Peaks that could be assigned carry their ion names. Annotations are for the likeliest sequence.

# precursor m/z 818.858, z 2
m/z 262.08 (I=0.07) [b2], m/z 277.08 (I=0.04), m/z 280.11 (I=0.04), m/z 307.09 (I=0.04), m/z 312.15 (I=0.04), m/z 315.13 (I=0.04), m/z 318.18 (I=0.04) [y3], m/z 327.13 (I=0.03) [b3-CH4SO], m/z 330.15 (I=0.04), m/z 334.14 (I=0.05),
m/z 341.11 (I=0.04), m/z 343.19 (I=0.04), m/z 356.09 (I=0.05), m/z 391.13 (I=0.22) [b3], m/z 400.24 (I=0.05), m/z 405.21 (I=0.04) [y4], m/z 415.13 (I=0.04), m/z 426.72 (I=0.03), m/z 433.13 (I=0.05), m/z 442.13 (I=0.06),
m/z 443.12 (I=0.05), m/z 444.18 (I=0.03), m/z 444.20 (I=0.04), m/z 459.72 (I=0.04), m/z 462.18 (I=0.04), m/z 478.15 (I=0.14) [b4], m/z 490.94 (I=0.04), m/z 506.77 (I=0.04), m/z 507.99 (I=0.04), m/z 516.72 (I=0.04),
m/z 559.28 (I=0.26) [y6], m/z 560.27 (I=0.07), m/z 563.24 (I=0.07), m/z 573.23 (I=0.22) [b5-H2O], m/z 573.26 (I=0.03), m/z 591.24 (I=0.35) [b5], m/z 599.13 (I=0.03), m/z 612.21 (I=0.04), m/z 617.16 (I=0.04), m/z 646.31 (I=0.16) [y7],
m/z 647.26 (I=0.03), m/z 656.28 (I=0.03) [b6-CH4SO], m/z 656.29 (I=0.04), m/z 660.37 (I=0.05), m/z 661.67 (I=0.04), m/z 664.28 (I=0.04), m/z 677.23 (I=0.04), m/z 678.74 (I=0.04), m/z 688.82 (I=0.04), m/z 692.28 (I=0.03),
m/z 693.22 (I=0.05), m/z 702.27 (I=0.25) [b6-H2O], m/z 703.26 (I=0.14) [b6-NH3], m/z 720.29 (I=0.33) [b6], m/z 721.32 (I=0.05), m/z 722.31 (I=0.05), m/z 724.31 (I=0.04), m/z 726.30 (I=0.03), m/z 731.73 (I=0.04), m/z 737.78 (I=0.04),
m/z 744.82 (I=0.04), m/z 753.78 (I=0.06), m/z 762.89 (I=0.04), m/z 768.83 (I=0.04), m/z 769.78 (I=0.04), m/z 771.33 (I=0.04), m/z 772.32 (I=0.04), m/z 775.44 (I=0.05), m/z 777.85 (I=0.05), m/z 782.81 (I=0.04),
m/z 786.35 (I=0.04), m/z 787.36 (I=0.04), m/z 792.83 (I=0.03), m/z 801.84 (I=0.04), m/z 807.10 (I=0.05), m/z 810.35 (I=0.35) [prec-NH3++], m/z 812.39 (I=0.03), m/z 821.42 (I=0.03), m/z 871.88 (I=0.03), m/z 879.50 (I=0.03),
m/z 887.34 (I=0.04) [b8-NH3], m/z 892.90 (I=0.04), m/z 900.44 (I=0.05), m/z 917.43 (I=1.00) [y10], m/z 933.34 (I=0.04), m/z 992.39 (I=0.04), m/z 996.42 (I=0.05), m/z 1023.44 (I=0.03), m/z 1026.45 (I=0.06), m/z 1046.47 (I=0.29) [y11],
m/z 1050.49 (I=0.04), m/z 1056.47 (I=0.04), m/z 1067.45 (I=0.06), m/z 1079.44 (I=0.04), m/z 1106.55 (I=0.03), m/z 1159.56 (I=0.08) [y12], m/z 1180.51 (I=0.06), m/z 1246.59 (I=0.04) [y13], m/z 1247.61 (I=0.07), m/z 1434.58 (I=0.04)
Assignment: M[+15.9949]NESLEPSSSPGSNGK
How sure: high
Other possibilities: -
Modifications: oxidation on M1
Explained intensity: 55%
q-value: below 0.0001
Source protein: Ras-related protein Rab-3D (Rab3d, P35276)
Residues: 187-202
Measured neutral mass: 1635.701 Da
Stretches of unproven order: M1-N2, P7-S9, P11-G12, N14-K16

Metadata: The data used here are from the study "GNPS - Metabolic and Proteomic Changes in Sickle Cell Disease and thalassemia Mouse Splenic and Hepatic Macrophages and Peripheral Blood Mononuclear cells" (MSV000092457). Organism(s): Mus musculus. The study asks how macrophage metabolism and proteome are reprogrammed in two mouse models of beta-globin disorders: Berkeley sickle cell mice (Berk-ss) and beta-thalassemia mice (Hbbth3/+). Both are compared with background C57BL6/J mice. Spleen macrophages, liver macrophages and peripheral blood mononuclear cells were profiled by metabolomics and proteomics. Digestion protease: trypsin. These spectra were measured on timsTOF Pro 2.